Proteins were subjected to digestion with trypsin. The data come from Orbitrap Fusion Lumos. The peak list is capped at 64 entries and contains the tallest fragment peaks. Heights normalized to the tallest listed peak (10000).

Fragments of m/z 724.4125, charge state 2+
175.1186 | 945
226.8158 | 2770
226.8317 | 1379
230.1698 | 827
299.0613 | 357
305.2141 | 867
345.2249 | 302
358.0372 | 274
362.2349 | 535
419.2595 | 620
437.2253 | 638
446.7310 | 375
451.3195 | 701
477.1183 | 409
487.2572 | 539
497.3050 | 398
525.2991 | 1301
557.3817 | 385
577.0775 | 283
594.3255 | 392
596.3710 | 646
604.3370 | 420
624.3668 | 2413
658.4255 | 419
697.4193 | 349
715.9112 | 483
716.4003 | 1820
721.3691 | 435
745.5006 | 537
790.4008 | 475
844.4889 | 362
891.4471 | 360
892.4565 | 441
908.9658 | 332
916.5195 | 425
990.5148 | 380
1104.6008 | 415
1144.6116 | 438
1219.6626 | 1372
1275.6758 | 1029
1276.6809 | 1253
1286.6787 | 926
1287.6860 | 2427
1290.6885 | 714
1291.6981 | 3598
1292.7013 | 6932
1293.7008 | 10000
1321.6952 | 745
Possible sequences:
#1 (+304.21)-NNAGETVLLGR - 0.90
Explained intensity: 10%
Backbone bonds with an ion: 7 of 10
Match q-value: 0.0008
Peak annotations: {"175.1186": "y1", "305.2141": "intact tag", "419.2595": "b1", "790.4008": "b5", "604.3370": "b3", "658.4255": "y6", "557.3817": "y5", "990.5148": "b7", "844.4889": "y8", "891.4471": "b6", "345.2249": "y3"}